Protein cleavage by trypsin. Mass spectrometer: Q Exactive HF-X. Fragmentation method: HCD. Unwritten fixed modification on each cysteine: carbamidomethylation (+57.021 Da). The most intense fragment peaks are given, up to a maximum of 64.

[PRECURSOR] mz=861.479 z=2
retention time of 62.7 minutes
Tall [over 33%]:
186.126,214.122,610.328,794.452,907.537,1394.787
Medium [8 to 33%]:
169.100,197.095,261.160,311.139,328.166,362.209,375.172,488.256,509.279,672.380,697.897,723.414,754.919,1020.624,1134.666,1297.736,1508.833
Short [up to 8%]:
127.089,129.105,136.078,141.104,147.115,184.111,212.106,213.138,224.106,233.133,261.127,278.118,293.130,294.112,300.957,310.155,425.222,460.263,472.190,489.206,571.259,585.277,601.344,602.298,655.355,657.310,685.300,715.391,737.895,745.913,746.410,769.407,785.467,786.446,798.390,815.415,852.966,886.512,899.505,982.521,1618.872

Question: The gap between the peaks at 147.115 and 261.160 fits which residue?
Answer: The difference is 114.045, which corresponds to asparagine (N), residue mass 114.043.

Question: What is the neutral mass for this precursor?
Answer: Applying (m/z − 1.00728) × 2 yields 1720.943 Da.

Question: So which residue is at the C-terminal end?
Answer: Lysine (K).

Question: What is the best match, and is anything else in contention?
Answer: NVNPYNILAITFTNK
Probability correct: 99%

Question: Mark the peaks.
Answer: y1-H2O (129.105) | imm(Y) (136.078) | y1 (147.115) | internal NP-CO (184.111) | a2 (186.126) | b2-NH3 (197.095) | internal NP (212.106) | b2 (214.122) | internal PY-CO (233.133) | internal PY (261.127) | y2 (261.160) | internal YN (278.118) | b3-H2O (310.155) | b3-NH3 (311.139) | b3 (328.166) | y3 (362.209) | internal NPY (375.172) | b4 (425.222) | internal PYNI (488.256) | y4 (509.279) | b5-NH3 (571.259) | internal PYNIL (601.344) | y5 (610.328) | internal PYNILA (672.380) | b6-NH3 (685.300) | y12++ (697.897) | y6 (723.414) | y13-H2O++ (745.913) | y13-NH3++ (746.410) | y13++ (754.919) | y7 (794.452) | b7-NH3 (798.390) | b7 (815.415) | precursor-NH3++ (852.966) | y8 (907.537) | b9-NH3 (982.521) | y9 (1020.624) | y10 (1134.666) | y11 (1297.736) | y12 (1394.787) | y13 (1508.833)